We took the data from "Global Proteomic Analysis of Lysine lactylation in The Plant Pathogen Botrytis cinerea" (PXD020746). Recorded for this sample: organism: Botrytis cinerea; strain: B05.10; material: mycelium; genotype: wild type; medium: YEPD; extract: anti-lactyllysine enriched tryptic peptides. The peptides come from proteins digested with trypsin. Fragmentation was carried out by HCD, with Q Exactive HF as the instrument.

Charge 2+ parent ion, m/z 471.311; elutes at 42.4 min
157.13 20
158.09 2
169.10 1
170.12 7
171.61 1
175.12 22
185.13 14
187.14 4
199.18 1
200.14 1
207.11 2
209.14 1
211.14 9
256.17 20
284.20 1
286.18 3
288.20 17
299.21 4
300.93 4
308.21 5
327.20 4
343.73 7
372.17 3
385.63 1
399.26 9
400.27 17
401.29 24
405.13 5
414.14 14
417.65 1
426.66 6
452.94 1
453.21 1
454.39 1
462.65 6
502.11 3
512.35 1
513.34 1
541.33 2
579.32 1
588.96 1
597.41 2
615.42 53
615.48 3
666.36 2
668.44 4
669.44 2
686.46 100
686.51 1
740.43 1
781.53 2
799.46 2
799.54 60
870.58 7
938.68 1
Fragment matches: 175.12 is y_1, 288.20 is y_2, 401.29 is y_3, 615.42 is y_4, 308.21 is y_4^2+, 686.46 is y_5, 343.73 is y_5^2+, 799.54 is y_6, 400.27 is y_6^2+, 870.58 is y_7, 256.17 is b_3, 327.20 is b_4, 541.33 is b_5, 158.09 is y_1-NH3, 597.41 is y_4-H2O, 299.21 is a_4, 513.34 is a_5, 157.13 is AL-CO internal, 185.13 is AL internal, 286.18 is AK[hydroxyisobutyryl] internal, 399.26 is LAK[hydroxyisobutyryl] internal, 512.35 is LAK[hydroxyisobutyryl]L internal
Peptide call: AALAK[hydroxyisobutyryl]LLR
Reliability: 90%
Monoisotopic mass: 940.6070 Da; Observed mass: 940.607 Da; Order not shown by the fragments: none